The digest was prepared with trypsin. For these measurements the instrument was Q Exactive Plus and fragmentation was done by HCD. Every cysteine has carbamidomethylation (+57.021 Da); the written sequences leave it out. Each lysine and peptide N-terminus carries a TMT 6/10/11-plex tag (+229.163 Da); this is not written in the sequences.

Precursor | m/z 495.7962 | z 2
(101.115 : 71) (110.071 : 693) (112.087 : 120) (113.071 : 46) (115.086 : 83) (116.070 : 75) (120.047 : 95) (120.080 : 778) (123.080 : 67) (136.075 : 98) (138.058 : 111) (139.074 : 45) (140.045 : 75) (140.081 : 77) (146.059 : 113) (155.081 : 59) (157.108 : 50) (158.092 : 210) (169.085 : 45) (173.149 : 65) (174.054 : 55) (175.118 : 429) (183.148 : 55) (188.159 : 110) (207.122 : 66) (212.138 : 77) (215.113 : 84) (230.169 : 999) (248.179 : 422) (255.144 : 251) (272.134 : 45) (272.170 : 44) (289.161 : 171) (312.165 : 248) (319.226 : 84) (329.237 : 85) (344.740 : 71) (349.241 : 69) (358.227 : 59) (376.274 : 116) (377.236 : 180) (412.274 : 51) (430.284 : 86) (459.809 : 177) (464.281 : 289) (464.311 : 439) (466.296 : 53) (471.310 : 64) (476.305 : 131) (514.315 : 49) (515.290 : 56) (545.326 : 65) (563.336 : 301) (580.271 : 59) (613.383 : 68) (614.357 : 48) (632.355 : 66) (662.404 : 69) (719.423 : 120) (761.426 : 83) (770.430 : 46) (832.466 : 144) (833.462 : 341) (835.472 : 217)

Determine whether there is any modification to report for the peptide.
No, none to report.

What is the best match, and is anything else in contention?
FVSVGPR
Confidence: very high

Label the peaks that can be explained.
y(1): 175.12
y(2): 272.17
y(5): 515.29
y(6): 614.36
b(1): 377.24
b(2): 476.31
b(3): 563.34
b(4): 662.40
b(5): 719.42
y(1)-H2O: 157.11
y(1)-NH3: 158.09
y(2)-NH3: 255.14
y(3)-NH3: 312.17
b(3)-H2O: 545.33
a(1): 349.24
imm. R-NH3: 112.09
imm. F: 120.08
intact tag: 230.17

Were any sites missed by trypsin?
The peptide contains none.